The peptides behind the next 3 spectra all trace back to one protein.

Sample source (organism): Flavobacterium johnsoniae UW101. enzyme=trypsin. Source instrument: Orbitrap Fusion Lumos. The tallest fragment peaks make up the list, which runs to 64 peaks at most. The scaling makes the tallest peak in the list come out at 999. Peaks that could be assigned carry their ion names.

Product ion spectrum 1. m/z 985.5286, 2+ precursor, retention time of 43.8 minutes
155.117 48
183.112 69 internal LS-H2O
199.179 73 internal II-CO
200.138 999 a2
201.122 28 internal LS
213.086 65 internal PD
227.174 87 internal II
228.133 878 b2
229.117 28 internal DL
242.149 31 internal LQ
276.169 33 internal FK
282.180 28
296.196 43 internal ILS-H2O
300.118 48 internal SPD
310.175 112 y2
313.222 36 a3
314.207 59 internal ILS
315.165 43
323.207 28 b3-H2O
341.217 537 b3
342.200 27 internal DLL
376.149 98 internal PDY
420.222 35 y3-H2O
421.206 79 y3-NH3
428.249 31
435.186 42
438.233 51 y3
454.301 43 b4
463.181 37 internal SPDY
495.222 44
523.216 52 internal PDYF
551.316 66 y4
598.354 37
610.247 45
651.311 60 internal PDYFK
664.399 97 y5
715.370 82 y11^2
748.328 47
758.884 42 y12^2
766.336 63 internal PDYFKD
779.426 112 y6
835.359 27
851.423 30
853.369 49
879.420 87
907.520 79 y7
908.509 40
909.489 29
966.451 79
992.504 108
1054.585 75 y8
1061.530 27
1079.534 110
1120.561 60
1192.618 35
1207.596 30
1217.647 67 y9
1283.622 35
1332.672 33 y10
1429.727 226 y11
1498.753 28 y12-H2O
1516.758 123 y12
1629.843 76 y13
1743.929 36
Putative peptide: NIILSPDYFKDLLQYK
Confidence: 0.99
Runners-up: none found

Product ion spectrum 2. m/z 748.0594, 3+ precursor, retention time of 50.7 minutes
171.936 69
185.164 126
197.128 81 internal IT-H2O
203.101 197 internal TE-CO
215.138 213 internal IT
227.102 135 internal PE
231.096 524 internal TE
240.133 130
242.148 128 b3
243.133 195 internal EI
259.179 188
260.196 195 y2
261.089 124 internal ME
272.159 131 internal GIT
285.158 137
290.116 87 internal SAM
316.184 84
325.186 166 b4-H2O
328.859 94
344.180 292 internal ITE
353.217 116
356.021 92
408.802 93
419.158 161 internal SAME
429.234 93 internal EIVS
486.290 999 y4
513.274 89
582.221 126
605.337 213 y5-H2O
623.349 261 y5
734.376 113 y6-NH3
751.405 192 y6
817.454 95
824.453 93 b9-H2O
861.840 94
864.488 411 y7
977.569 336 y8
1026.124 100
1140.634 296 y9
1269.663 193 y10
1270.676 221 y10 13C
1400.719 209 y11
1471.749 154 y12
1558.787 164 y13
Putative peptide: AGITEIVSAMEYLIQHPEIK
Confidence: 0.99
Runners-up: none found

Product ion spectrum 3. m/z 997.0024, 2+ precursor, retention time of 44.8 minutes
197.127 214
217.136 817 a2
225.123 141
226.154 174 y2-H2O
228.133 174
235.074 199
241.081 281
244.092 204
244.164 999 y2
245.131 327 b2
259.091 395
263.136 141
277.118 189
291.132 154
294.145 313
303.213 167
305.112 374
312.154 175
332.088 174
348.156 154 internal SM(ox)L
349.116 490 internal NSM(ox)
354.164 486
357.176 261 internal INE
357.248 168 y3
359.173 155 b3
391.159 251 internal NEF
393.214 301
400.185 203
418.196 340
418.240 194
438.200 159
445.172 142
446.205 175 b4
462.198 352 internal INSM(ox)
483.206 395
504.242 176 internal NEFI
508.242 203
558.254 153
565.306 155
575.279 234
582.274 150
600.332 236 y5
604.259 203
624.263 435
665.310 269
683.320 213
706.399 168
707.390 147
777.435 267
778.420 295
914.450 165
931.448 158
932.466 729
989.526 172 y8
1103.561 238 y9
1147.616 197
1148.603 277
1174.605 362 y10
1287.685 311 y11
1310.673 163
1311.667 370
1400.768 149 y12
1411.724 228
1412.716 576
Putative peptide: MINSM(ox)LLANEFINELPK
Confidence: 0.99
Runners-up: none found

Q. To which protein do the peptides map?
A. Peptidase T (pepT, A5FHU2).

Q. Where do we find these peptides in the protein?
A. NIILSPDYFKDLLQYK (110-125), AGITEIVSAMEYLIQHPEIK (144-163), MINSMLLANEFINELPK (233-249).

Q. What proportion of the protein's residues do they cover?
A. 53 of 425 amino acid residues (12%).